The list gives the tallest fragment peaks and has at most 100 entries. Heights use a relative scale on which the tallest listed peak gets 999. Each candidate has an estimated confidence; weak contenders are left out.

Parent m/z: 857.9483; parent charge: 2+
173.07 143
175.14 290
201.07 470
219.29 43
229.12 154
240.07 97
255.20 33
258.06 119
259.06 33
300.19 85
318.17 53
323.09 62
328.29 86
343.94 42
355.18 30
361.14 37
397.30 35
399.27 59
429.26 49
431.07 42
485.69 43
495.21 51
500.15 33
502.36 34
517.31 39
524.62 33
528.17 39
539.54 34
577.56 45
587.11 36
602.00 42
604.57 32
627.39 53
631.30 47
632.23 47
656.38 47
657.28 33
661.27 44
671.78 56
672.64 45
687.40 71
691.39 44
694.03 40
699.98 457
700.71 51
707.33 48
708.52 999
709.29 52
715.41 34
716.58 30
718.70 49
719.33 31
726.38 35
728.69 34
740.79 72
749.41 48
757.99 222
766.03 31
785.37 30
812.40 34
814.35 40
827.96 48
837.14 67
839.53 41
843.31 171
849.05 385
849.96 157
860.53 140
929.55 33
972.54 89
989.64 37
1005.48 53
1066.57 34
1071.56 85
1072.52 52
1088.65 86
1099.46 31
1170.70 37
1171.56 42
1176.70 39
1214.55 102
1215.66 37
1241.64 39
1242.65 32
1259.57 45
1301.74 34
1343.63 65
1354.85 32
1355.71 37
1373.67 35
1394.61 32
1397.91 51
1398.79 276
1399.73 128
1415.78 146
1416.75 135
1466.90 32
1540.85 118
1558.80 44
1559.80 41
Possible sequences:
1. SLVPMVVEQTNRGER, almost certain, 99%
Chemical formula: C71H123N23O24S; Monoisotopic mass: 1713.8832 Da; Mass error: -0.7 ppm; Protein match: ATP-dependent Clp protease proteolytic subunit (clpP, B8I8F5); Observed mass: 1713.882 Da; Stretches of unproven order: S1-L2, M5-V6, Q9-T10, G13-E14
Fragment assignments:
175.14 → y1
517.31 → y4
631.30 → y5
860.53 → y7
989.64 → y8
1088.65 → y9
1415.78 → y12
708.52 → y12^2
757.99 → y13^2
201.07 → b2
300.19 → b3
397.30 → b4
627.39 → b6
726.38 → b7
1354.85 → b12
1540.85 → b14
715.41 → y6-NH3
972.54 → y8-NH3
1071.56 → y9-NH3
1301.74 → y11-NH3
1398.79 → y12-NH3
1066.57 → b10-H2O
173.07 → a2
849.05 → precursor-H2O^2
1072.52 → y9-NH3+i
1399.73 → y12-NH3+i
1416.75 → y12+i

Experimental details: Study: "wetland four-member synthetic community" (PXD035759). Sample conditions: organism: Ruminiclostridium cellulolyticum + Desulfovibrio vulgaris + Methanospirillum hungatei + Methanosaeta concilii; strain: H10 + Hildenborough + JF-1 + GP6; material: cells (quad-culture cell pellet); medium: modified VM medium with 10 g/L cellulose. Protein cleavage by trypsin. Tandem mass spectra were obtained on LTQ Orbitrap Elite by means of HCD fragmentation. Fragment masses are of low resolution, good to about 0.5 m/z.